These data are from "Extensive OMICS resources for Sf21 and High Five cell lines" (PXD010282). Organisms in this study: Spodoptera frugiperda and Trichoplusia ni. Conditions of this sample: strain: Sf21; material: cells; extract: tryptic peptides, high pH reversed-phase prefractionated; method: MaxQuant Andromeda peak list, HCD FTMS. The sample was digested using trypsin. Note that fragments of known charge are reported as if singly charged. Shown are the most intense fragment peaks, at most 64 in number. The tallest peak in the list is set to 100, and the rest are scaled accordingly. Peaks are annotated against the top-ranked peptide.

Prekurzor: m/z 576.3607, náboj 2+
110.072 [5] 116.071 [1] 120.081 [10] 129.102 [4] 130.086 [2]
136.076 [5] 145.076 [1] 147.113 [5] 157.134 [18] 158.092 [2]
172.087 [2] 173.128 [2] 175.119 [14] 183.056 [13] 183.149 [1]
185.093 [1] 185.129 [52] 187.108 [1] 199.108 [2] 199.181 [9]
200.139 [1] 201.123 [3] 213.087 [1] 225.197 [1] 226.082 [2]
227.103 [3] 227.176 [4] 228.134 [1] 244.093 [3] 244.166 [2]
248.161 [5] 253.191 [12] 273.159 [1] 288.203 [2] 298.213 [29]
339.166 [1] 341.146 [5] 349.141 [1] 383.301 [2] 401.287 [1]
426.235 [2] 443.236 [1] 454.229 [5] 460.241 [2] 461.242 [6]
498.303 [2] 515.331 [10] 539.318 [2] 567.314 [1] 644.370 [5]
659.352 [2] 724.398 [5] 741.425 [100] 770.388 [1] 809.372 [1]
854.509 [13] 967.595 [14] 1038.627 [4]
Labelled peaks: {"175.119": "y1", "288.203": "y2", "401.287": "y3", "515.331": "y4", "644.370": "y5", "741.425": "y6", "854.509": "y7", "967.595": "y8", "1038.627": "y9", "185.129": "b2", "298.213": "b3", "158.092": "y1-NH3", "498.303": "y4-NH3", "724.398": "y6-NH3", "157.134": "a2", "199.108": "internal PE-CO", "199.181": "internal LL-CO", "200.139": "internal NL-CO", "226.082": "internal EN-H2O", "227.103": "internal PE", "227.176": "internal LL", "228.134": "internal NL", "244.093": "internal EN", "341.146": "internal PEN", "454.229": "internal LPEN", "567.314": "internal PENLL"}
Interpretation: IALLPENLLR, firm, 99%
Modified residues: none | Molecular formula: C53H94N14O14 | Calculated mass: 1150.7074 Da | Precursor mass error: -0.5 ppm | Share of listed intensity explained: 75% | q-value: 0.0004 | Order taken from the database: none